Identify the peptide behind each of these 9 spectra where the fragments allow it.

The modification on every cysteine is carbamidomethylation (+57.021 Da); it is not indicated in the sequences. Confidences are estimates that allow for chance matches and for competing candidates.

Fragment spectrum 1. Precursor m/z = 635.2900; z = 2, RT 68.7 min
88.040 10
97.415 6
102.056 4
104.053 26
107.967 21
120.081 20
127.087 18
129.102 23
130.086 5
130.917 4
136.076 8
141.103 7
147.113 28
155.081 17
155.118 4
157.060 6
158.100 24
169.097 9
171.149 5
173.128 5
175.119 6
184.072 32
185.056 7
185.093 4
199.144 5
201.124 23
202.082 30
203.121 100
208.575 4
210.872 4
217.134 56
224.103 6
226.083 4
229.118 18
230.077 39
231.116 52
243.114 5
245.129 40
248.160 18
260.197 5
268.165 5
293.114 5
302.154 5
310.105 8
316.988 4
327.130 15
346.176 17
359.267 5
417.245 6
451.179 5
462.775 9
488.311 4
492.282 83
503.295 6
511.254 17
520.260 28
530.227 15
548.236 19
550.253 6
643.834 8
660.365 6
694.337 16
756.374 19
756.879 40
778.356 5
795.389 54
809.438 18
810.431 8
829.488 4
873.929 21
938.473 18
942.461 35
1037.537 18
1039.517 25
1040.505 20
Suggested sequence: NDPFTSDPFTK selected as M+1
Est. probability: 0.90
Ions assigned: imm D at 88.040, imm F at 120.081, y1-H2O at 129.102, y1-NH3 at 130.086, y1 at 147.113, a2 at 202.082, b2 at 230.077, y2 at 248.160, b3-NH3 at 310.105, b3 at 327.130, int(PFT) at 346.176, int(FTSD) at 451.179, y4 at 492.282, y9-H2O 2+ at 511.254, y9 2+ at 520.260, int(PFTSD) at 548.236, y6 at 694.337, y7-NH3 at 778.356, y7 at 795.389, y8 at 942.461, y9 at 1039.517

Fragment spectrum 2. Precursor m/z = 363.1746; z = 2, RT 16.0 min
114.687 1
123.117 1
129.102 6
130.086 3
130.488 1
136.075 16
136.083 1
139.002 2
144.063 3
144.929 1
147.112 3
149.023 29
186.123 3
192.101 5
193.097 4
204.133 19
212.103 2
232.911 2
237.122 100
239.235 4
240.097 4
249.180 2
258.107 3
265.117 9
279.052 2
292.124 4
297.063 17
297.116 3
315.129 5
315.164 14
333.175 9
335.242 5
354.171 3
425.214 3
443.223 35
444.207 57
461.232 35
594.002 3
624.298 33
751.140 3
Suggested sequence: TYQEGK
Est. probability: 0.99
Ions assigned: y1-H2O at 129.102, y1-NH3 at 130.086, imm Y at 136.075, y1 at 147.112, y2-H2O at 186.123, y2 at 204.133, a2 at 237.122, int(QE-H2O) at 240.097, int(QE) at 258.107, b2 at 265.117, int(QEG-H2O) at 297.116, int(QEG) at 315.129, y3-H2O at 315.164, y3 at 333.175, p-H2O 2+ at 354.171, y4-H2O at 443.223, y4-NH3 at 444.207, y4 at 461.232, y5 at 624.298

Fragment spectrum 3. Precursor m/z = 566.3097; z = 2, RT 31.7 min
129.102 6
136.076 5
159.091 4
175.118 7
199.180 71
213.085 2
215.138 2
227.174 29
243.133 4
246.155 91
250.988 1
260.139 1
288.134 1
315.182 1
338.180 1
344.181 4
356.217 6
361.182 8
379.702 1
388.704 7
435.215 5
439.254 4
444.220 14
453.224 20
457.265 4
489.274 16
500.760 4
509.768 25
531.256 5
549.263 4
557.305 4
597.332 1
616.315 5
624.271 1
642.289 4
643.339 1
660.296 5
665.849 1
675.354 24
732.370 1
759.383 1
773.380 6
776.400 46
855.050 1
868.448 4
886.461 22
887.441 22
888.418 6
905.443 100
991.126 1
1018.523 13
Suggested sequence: IIETWKDAR
Est. probability: 0.99
Ions assigned: imm W at 159.091, y1 at 175.118, a2 at 199.180, int(IE-CO) at 215.138, b2 at 227.174, int(IE) at 243.133, y2 at 246.155, int(TW-CO) at 260.139, int(TW) at 288.134, int(WK) at 315.182, y5 2+ at 338.180, int(IET) at 344.181, b3 at 356.217, y3 at 361.182, y6-H2O 2+ at 379.702, y6 2+ at 388.704, b4-H2O at 439.254, y7-H2O 2+ at 444.220, y7 2+ at 453.224, b4 at 457.265, y4 at 489.274, y8-H2O 2+ at 500.760, y8 2+ at 509.768, int(TWKD) at 531.256, p-H2O 2+ at 557.305, b5 at 643.339, y5 at 675.354, y6 at 776.400, b7-H2O at 868.448, b7 at 886.461, y7-NH3 at 888.418, y7 at 905.443, y8 at 1018.523

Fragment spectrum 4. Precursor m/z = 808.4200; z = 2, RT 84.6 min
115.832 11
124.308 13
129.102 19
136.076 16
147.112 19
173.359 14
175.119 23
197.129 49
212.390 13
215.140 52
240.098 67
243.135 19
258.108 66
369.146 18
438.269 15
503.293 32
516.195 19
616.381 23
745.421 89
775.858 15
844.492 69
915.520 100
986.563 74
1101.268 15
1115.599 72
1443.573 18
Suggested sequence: EIEQEAAVELSQLR selected as M+1
Est. probability: 0.90
Ions assigned: y1 at 175.119, a2 at 215.140, int(EQ-H2O) at 240.098, b2 at 243.135, int(EQ) at 258.108, y4 at 503.293, y5 at 616.381, y6 at 745.421, y7 at 844.492, y8 at 915.520, y9 at 986.563, y10 at 1115.599

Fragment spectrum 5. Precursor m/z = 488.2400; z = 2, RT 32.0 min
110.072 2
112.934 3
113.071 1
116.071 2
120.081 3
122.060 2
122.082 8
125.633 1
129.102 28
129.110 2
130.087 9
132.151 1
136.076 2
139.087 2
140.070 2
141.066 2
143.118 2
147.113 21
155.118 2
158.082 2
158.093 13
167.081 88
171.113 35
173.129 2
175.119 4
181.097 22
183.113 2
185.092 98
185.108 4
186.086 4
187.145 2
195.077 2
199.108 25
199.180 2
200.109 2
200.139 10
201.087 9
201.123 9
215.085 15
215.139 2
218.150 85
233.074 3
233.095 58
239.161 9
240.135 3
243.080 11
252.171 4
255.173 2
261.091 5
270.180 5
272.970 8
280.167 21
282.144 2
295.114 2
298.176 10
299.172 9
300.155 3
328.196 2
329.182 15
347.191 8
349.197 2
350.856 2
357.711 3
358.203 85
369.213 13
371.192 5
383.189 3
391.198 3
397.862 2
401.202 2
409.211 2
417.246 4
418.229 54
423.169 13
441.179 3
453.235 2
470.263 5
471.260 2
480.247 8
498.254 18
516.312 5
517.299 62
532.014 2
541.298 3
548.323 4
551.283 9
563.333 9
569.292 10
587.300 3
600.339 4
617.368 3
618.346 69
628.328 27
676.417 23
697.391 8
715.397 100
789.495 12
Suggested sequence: EMPTVAQ[+0.9840]AK
Est. probability: 0.90
Ions assigned: y1-H2O at 129.102, y1-NH3 at 130.087, int(VA-CO) at 143.118, y1 at 147.113, int(VA) at 171.113, int(PT-H2O) at 181.097, int(PT) at 199.108, y2-H2O at 200.139, int(AQ[+0.9840]) at 201.087, y2-NH3 at 201.123, y2 at 218.150, a2 at 233.095, b2-H2O at 243.080, b2 at 261.091, int(PTV-H2O) at 280.167, int(PTV) at 298.176, int(VAQ[+0.9840]) at 300.155, y3-H2O at 329.182, y3 at 347.191, y7-H2O 2+ at 349.197, y7 2+ at 358.203, int(PTVA) at 369.213, int(VAQ[+0.9840]A) at 371.192, y4-NH3 at 401.202, y4 at 418.229, b4-H2O at 441.179, int(PTVAQ[+0.9840]) at 498.254, y5 at 517.299, int(PTVAQ[+0.9840]A) at 569.292, y6-H2O at 600.339, y6 at 618.346, y7-H2O at 697.391, y7 at 715.397

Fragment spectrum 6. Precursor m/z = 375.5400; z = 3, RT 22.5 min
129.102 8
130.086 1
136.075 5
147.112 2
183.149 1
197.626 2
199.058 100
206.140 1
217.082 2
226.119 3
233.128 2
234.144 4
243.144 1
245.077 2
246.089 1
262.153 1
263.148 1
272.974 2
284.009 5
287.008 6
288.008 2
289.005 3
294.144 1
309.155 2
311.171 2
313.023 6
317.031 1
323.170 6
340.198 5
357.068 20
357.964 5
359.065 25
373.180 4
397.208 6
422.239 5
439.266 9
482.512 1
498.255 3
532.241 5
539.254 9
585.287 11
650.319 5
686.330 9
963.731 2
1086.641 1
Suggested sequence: KNPVTSTYSK
Est. probability: 0.90
Ions assigned: y1-H2O at 129.102, y1-NH3 at 130.086, imm Y at 136.075, y1 at 147.112, b2-NH3 at 226.119, y2 at 234.144, b2 at 243.144, int(NPV) at 311.171, b3-NH3 at 323.170, b3 at 340.198, y3 at 397.208, b4-NH3 at 422.239, b4 at 439.266, y4 at 498.255, y5 at 585.287, y6 at 686.330

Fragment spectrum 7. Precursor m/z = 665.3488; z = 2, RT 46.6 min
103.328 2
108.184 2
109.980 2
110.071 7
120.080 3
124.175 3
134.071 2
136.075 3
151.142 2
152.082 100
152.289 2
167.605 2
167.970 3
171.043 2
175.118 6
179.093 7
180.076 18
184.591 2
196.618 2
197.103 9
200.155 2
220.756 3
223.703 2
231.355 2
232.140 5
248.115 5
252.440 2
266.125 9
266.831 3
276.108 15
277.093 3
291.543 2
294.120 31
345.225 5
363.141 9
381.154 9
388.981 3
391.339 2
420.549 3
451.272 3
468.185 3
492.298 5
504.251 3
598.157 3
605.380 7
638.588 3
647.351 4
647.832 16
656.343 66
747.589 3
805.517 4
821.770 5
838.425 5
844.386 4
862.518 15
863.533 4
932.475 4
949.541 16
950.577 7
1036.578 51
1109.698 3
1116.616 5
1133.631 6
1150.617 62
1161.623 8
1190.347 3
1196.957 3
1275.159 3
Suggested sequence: [+42.0106]-HNSSGSILFLGR
Est. probability: 0.99
Ions assigned: imm H at 110.071, imm F at 120.080, a1 at 152.082, y1 at 175.118, b1 at 180.076, y2 at 232.140, a2 at 266.125, b2-H2O at 276.108, b2-NH3 at 277.093, b2 at 294.120, y3 at 345.225, b3-H2O at 363.141, b3 at 381.154, b4 at 468.185, y4 at 492.298, y5 at 605.380, p-H2O 2+ at 656.343, y8 at 862.518, y9 at 949.541, y10 at 1036.578, y11 at 1150.617

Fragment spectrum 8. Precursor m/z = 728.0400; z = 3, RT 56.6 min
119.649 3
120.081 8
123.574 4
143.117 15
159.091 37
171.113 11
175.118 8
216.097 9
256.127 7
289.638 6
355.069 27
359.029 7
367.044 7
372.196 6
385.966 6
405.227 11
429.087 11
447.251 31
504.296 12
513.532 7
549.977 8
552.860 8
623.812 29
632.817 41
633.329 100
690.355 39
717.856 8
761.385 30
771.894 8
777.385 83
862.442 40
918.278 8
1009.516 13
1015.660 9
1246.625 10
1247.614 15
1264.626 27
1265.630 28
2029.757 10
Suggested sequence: GLVSQ[+0.9840]VFWPGTFTQEVMVR
Est. probability: 0.70
Alternatives: GLVSQVFWPGTFTQEVMVR selected as M+1, 0.25
A deamidated peptide is hard to tell from a heavier isotope of the unmodified one.
Ions assigned for the first candidate: imm F at 120.081, a2 at 143.117, imm W at 159.091, b2 at 171.113, y1 at 175.118, int(PGT) at 256.127, y6-H2O 2+ at 372.196, y3 at 405.227, y4 at 504.296, y11-H2O 2+ at 623.812, y11 2+ at 632.817, y5 at 633.329, y6 at 761.385, y7 at 862.442, y8 at 1009.516, y11-H2O at 1246.625, y11-NH3 at 1247.614, y11 at 1264.626, y11 M+1 at 1265.630

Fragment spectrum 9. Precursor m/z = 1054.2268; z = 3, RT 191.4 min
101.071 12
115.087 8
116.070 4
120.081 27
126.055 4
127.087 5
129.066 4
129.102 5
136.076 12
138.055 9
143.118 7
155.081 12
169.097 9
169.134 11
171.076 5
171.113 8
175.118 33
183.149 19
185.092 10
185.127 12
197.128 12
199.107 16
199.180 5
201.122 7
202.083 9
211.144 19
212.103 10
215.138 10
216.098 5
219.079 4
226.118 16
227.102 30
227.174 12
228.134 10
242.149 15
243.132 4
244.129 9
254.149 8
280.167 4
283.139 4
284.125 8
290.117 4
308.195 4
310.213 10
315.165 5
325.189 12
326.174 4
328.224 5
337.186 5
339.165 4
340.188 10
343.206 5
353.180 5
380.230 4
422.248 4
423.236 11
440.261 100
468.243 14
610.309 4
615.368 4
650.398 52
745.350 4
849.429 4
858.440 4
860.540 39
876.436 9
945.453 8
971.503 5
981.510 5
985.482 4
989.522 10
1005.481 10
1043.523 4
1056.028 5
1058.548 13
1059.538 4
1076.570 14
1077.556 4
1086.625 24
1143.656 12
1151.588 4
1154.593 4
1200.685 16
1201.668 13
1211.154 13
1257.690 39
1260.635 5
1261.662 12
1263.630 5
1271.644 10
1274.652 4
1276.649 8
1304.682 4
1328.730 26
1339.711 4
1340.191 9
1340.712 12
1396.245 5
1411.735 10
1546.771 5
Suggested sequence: LLTFQGSELSPELQAAM[+15.9949]AGGGPEPLPLPPAR
Est. probability: 0.90
Ions assigned: imm Q at 101.071, imm F at 120.081, int(GP-CO) at 127.087, int(AG) at 129.066, int(GP) at 155.081, int(PA) at 169.097, y1 at 175.118, int(PL-CO) at 183.149, int(SP) at 185.092, int(LT-H2O) at 197.128, int(PE-CO) at 199.107, a2 at 199.180, int(LS) at 201.122, int(PL) at 211.144, int(GGP) at 212.103, int(LT) at 215.138, int(AM[+15.9949]) at 219.079, int(PE) at 227.102, b2 at 227.174, int(LQ) at 242.149, int(EL) at 243.132, int(GPE) at 284.125, int(AAM[+15.9949]) at 290.117, int(PLP) at 308.195, b3-H2O at 310.213, b3 at 328.224, int(PEL) at 340.188, y3 at 343.206, y4-H2O at 422.248, y4-NH3 at 423.236, y4 at 440.261, int(PELQ) at 468.243, y6 at 650.398, b8-H2O at 858.440, y8 at 860.540, b8 at 876.436, b9-H2O at 971.503, b9 at 989.522, b10-H2O at 1058.548, b10-NH3 at 1059.538, b10 at 1076.570, y22-H2O 2+ at 1077.556, y10 at 1086.625, y11 at 1143.656, y12 at 1200.685, y13 at 1257.690, y14 at 1328.730

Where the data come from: The analysed material came from Homo sapiens. The digestion used trypsin. The fragmentation method was HCD.